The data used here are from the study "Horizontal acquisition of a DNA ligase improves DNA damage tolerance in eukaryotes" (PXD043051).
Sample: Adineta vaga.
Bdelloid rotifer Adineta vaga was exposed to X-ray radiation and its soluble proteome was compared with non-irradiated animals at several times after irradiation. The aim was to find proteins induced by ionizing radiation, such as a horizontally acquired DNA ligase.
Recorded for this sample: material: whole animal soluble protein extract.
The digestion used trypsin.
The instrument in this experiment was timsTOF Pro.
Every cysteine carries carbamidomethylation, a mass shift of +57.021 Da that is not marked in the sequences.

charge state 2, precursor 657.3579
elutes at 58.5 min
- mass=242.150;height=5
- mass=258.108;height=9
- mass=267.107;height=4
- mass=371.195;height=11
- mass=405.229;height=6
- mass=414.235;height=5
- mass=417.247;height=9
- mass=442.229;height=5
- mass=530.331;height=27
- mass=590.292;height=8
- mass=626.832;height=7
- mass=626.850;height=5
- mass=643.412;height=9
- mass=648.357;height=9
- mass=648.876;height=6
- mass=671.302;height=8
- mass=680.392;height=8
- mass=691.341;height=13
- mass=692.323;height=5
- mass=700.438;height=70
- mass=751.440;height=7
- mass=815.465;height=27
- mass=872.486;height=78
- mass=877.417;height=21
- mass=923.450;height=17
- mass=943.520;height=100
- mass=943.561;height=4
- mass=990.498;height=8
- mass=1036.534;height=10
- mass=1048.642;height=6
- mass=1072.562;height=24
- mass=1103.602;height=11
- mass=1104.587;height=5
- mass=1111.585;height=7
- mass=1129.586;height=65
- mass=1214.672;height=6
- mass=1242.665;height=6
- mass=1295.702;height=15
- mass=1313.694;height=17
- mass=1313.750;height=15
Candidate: ALGEAGDGLIELR, confident
Chemical formula: C56H96N16O20
Monoisotopic mass: 1312.6987 Da
Mass error: +2.0 ppm
Share of listed intensity explained: 70%
Backbone bonds with an ion: 10 of 12
Measured neutral mass: 1312.701 Da
Order not shown by the fragments: E11-R13
Annotation: y9 943.520; y8 872.486; y6 700.438; y11 1129.586; y4 530.331; y7 815.465; y10 1072.562; b4 371.195; GEA internal 258.108; y3 417.247; p-18^2 648.357; y5 643.412; b8 671.302; y11-18 1111.585; y12 1242.665; b5 442.229; a5 414.235; b3 242.150